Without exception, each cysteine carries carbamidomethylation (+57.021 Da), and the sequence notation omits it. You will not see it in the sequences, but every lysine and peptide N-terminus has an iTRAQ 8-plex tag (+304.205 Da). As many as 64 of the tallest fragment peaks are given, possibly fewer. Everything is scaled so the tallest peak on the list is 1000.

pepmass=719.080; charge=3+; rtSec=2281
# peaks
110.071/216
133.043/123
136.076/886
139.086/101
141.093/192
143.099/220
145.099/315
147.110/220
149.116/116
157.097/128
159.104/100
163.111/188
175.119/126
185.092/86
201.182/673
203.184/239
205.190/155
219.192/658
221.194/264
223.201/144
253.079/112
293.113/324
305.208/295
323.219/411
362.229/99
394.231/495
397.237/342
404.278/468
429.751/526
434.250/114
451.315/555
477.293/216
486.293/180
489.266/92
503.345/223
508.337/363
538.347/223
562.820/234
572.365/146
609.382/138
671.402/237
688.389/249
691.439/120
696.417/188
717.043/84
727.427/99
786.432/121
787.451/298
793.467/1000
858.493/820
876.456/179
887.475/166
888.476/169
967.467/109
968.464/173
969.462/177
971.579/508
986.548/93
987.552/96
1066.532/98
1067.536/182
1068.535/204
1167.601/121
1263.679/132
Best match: TAPNVAIYEVPSASK
Confidence in the match: 99%
Modifications: only the fixed ones
Molecular formula: C83[13C]14H159N23[15N]2O29
Monoisotopic mass: 2154.2146 Da
Matched intensity: 36%
Bond coverage: 11 of 14
Protein match: Putative basement membrane-specific heparan sulfate proteoglycan core protein isoform X11 (C7M84_005268, A0A3R7SUV3)
Protein positions: 1138-1152
Taxon: Penaeus vannamei
Cleavage: one end was not made by the enzyme
Residues the ladder does not order: T1-A2, P3-N4, Y8-E9
Peak identities:
* 136.076 = Imm-Y
* 305.208 = whole tag
* 397.237 = y5++
* 451.315 = y1+
* 477.293 = b2+
* 538.347 = y2+
* 609.382 = y3+
* 688.389 = b4+
* 696.417 = y4+
* 787.451 = b5+
* 793.467 = y5+
* 858.493 = b6+
* 971.579 = b7+
* 1263.679 = b9+

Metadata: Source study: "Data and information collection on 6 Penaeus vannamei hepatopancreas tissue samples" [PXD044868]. organism=Penaeus vannamei. Hepatopancreas protein extraction, iTRAQ labelling of pooled subgroups (3 per group), LC-MS/MS on a Q Exactive HF. Sample conditions: material: hepatopancreas; treatment: white spot syndrome virus infection; time: 12 h post infection. Proteolysis: trypsin. Spectra were acquired on Q Exactive HF.